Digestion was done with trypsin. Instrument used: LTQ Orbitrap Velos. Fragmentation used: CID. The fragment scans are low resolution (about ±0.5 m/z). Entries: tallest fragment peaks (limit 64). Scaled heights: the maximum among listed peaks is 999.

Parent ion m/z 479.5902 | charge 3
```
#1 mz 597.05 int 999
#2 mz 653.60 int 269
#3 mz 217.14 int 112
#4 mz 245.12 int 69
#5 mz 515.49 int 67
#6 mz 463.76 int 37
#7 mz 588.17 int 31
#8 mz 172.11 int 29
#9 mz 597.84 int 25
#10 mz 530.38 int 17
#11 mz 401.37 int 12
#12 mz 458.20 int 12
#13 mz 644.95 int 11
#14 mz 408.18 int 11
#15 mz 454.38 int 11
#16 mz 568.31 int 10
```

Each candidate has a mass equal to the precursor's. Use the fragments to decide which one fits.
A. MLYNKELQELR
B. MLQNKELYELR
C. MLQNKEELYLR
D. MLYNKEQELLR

Answer: D

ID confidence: secure, 99%
Assigned peaks:
- a(2), 217.14
- b(2), 245.12
- b(3), 408.18
- y(8)++, 515.49
- y(9)++, 597.05
- y(10)++, 653.60